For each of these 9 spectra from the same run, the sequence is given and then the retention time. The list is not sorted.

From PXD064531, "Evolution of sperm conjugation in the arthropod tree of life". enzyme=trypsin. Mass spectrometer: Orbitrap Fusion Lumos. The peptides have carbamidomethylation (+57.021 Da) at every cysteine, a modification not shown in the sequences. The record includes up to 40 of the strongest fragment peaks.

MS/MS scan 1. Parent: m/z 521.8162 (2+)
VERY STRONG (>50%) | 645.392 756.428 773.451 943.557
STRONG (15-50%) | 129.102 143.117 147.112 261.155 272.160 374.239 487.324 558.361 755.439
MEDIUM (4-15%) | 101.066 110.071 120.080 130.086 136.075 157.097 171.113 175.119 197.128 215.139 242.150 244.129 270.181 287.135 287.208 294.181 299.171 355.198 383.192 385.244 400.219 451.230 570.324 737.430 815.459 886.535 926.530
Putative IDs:
#1 VGIQSALLNK [0.99]
Fragment matches: a2 129.102, y1-NH3 130.086, int. GI-CO 143.117, y1 147.112, b2 157.097, int. GI 171.113, int. IQ 242.150, y2-NH3 244.129, y2 261.155, b3 270.181, int. SAL 272.160, int. QSA 287.135, int. GIQ 299.171, y3 374.239, int. SALL 385.244, int. IQSA 400.219, y4 487.324, y5 558.361, y6 645.392, y7-H2O 755.439, y7-NH3 756.428, y7 773.451, y8 886.535, y9-NH3 926.530, y9 943.557
Retention time: 63.1 min

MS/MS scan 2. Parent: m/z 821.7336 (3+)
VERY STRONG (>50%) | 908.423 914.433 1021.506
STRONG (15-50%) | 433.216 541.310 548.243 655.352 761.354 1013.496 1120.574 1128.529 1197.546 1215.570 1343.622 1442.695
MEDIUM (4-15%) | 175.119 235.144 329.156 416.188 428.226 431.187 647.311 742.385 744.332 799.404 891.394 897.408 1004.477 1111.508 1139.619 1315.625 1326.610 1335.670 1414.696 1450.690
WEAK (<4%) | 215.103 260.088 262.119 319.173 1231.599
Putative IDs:
#1 RGDVLNSGDVDSQVLFNVDNSGR [0.99]
Fragment matches: y1 175.119, int. DV 215.103, int. SGD 260.088, int. FN 262.119, y3 319.173, b3 329.156, y4-NH3 416.188, b4 428.226, y4 433.216, b5 541.310, y5 548.243, y6 647.311, b6 655.352, b7 742.385, y7-NH3 744.332, y7 761.354, b8 799.404, y8-NH3 891.394, b9-NH3 897.408, y8 908.423, b9 914.433, y9-NH3 1004.477, b10 1013.496, y9 1021.506, b11-NH3 1111.508, y10 1120.574, b11 1128.529, b12-H2O 1197.546, b12 1215.570, y11-NH3 1231.599, a13 1315.625, y12 1335.670, b13 1343.622, a14 1414.696, b14 1442.695, y13 1450.690
Retention time: 80.8 min

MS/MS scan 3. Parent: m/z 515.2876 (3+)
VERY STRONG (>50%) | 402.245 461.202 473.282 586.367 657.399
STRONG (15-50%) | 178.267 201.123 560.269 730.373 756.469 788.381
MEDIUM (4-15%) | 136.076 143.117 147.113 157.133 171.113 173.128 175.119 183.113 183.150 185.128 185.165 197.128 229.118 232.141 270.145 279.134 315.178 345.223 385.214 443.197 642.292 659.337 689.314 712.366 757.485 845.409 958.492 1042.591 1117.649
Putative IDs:
#1 IDPTFDVVAIAGLGR [0.99]
Fragment matches: int. VA-CO 143.117, int. AI-CO 157.133, int. VA 171.113, y1 175.119, int. AI 185.128, a2 201.123, b2 229.118, y2 232.141, y3 345.223, y4-NH3 385.214, y4 402.245, int. DPTF 461.202, y5 473.282, int. PTFDV 560.269, y6 586.367, y7 657.399, int. PTFDVV 659.337, b6 689.314, y8 756.469, b7 788.381, b9 958.492, y11 1117.649
Retention time: 108.4 min

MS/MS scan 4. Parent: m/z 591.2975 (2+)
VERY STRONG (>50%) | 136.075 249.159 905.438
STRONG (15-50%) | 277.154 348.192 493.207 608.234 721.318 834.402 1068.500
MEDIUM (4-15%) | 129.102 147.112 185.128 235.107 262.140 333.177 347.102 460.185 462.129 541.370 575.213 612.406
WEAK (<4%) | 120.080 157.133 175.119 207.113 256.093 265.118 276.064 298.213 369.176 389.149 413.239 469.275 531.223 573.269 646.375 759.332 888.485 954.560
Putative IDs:
#1 LYALLDCADK [0.99]
Fragment matches: y1-H2O 129.102, immonium Y 136.075, y1 147.112, int. AL-CO 157.133, int. AL 185.128, int. YA-CO 207.113, int. YA 235.107, a2 249.159, y2 262.140, int. DC 276.064, b2 277.154, int. ALL 298.213, y3 333.177, int. DCA 347.102, b3 348.192, int. LDC 389.149, int. ALLD 413.239, int. LDCA 460.185, int. DCAD 462.129, y4 493.207, y5 608.234, y6 721.318, y7 834.402, y8 905.438, y9 1068.500
Retention time: 71.8 min

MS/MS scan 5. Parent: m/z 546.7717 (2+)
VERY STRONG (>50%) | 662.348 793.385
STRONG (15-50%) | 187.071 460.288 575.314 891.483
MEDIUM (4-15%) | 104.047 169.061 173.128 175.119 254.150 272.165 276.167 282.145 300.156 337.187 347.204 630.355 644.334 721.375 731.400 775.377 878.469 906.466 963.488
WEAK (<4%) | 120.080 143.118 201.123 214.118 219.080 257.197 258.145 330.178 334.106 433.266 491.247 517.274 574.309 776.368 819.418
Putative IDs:
#1 EGIMSDLATR [0.99]
Fragment matches: b2-H2O 169.061, y1 175.119, b2 187.071, int. MS 219.080, y2 276.167, b3-H2O 282.145, b3 300.156, y3-NH3 330.178, int. MSD 334.106, y3 347.204, y4 460.288, y5 575.314, y6-H2O 644.334, y6 662.348, y7-H2O 775.377, y7 793.385, y8 906.466, y9 963.488
Retention time: 65.6 min

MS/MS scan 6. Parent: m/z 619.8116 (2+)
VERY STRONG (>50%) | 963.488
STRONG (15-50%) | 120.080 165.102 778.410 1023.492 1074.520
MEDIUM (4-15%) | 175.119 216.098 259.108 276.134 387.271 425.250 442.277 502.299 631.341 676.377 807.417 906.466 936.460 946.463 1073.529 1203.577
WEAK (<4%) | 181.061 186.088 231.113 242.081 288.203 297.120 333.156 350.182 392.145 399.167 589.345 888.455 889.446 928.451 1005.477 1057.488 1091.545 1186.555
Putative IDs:
#1 FQGQFEDVIR [0.99]
Fragment matches: immonium F 120.080, y1 175.119, int. QG 186.088, b2-NH3 259.108, b2 276.134, y2 288.203, b3 333.156, y3 387.271, int. FED 392.145, y4 502.299, y5 631.341, y6 778.410, y7-H2O 888.455, y7-NH3 889.446, y7 906.466, y8-NH3 946.463, y8 963.488, y9-H2O 1073.529, y9-NH3 1074.520, y9 1091.545
Further peaks fit a co-eluting peptide: SQSEMSFPGLR (2+, m/z 619.80): b2 216.098, y4 442.277, y5 589.345, y6 676.377, y7 807.417, y8 936.460, y9 1023.492
Retention time: 70.6 min

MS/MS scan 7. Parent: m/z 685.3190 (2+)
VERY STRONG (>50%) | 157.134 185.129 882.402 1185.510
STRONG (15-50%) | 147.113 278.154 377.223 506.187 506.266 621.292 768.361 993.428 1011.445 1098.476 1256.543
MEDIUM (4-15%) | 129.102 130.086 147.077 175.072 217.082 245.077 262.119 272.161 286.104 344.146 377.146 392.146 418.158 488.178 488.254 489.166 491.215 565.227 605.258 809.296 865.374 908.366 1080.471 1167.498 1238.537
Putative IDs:
#1 LASSENFDEVMK [0.99]
Fragment matches: y1-H2O 129.102, y1-NH3 130.086, int. SS-CO 147.077, y1 147.113, a2 157.134, int. SS 175.072, b2 185.129, int. SE 217.082, int. DE 245.077, int. NF 262.119, b3 272.161, y2 278.154, int. DEV 344.146, int. NFD 377.146, y3 377.223, int. FDE 392.146, int. SSEN 418.158, y4-H2O 488.254, int. FDEV 491.215, int. ENFD 506.187, y4 506.266, y5 621.292, y6 768.361, y7-NH3 865.374, y7 882.402, y8 1011.445, y9-H2O 1080.471, y9 1098.476, y10-H2O 1167.498, y10 1185.510, y11-H2O 1238.537, y11 1256.543
Retention time: 63.9 min

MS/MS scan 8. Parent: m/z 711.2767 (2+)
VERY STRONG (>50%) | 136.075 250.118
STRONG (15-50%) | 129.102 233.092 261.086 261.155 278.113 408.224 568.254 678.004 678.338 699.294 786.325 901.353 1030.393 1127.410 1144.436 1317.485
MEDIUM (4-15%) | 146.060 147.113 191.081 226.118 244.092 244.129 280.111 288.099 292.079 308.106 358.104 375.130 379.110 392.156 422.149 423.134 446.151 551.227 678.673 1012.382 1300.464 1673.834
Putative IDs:
#1 NYNEDSMCFNK [0.99]
Fragment matches: y1-H2O 129.102, immonium Y 136.075, y1 147.113, int. NE 244.092, y2-NH3 244.129, a2 250.118, b2-NH3 261.086, y2 261.155, b2 278.113, int. CF-CO 280.111, int. MC 292.079, int. CF 308.106, b3-NH3 375.130, int. SMC 379.110, b3 392.156, y3 408.224, int. CFN 422.149, int. NEDS 446.151, y4-NH3 551.227, y4 568.254, y5 699.294, y6 786.325, y7 901.353, y8-H2O 1012.382, y8 1030.393, y9-NH3 1127.410, y9 1144.436
Retention time: 52.0 min

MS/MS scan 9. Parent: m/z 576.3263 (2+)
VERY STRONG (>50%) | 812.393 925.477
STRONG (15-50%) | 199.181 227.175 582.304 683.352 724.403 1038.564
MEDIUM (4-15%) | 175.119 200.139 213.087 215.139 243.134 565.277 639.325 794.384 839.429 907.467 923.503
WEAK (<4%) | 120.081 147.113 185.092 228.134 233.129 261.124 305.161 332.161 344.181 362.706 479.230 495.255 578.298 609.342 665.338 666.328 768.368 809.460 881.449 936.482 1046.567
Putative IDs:
#1 ILIETPYFR [0.99]
Fragment matches: immonium F 120.081, y1 175.119, a2 199.181, int. IE-CO 215.139, b2 227.175, int. PY-CO 233.129, int. IE 243.134, int. PY 261.124, y2-NH3 305.161, int. IET 344.181, y4-NH3 565.277, y4 582.304, y5-H2O 665.338, y5-NH3 666.328, y5 683.352, y6-H2O 794.384, y6 812.393, y7-H2O 907.467, y7 925.477, y8 1038.564
Retention time: 84.9 min